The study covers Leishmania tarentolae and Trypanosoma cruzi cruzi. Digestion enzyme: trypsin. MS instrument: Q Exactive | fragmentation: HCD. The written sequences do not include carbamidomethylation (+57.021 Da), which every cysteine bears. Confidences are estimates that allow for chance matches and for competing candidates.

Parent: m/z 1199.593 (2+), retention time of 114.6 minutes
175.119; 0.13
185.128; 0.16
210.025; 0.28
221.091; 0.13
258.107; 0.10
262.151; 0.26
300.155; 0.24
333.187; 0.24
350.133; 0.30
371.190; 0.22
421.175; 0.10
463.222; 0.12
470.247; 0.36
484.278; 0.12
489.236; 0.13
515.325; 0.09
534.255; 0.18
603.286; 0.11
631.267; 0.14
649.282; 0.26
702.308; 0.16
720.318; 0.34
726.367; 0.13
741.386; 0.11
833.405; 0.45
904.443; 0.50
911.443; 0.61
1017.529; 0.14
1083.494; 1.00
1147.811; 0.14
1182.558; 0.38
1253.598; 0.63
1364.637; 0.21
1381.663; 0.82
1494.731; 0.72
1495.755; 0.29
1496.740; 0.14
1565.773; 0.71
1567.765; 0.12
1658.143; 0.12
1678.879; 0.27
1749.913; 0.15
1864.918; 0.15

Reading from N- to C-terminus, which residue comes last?
Arginine (R).

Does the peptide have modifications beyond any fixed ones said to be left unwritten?
No reportable modification.

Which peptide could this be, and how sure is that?
YGELADALAIQAVGDGQQQHASR
Reliability: 0.99

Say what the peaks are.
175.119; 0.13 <y1+>
185.128; 0.16 <int LA>
210.025; 0.28 <?>
221.091; 0.13 <b2+>
258.107; 0.10 <int ADA>
262.151; 0.26 <y2+>
300.155; 0.24 <int GEL>
333.187; 0.24 <y3+>
350.133; 0.30 <b3+>
371.190; 0.22 <int GELA>
421.175; 0.10 <?>
463.222; 0.12 <b4+>
470.247; 0.36 <y4+>
484.278; 0.12 <?>
489.236; 0.13 <?>
515.325; 0.09 <?>
534.255; 0.18 <b5+>
603.286; 0.11 <?>
631.267; 0.14 <b6-H2O+>
649.282; 0.26 <b6+>
702.308; 0.16 <b7-H2O+>
720.318; 0.34 <b7+>
726.367; 0.13 <y6+>
741.386; 0.11 <?>
833.405; 0.45 <b8+>
904.443; 0.50 <b9+>
911.443; 0.61 <y8+>
1017.529; 0.14 <b10+>
1083.494; 1.00 <y10+>
1147.811; 0.14 <?>
1182.558; 0.38 <y11+>
1253.598; 0.63 <y12+>
1364.637; 0.21 <y13-NH3+>
1381.663; 0.82 <y13+>
1494.731; 0.72 <y14+>
1495.755; 0.29 <?>
1496.740; 0.14 <?>
1565.773; 0.71 <y15+>
1567.765; 0.12 <?>
1658.143; 0.12 <?>
1678.879; 0.27 <y16+>
1749.913; 0.15 <y17+>
1864.918; 0.15 <y18+>

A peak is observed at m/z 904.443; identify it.
m/z 904.443 is b9+: the first 9 residues (YGELADALA), charge 1+.

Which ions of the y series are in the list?
y1, y2, y3, y4, y6, y8, y10, y11, y12, y13, y14, y15, y16, y17 and y18.

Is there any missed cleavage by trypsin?
Zero missed sites.

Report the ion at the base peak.
The identity of the m/z 1083.494 peak is y10+: the last 10 residues (GDGQQQHASR), charge 1+.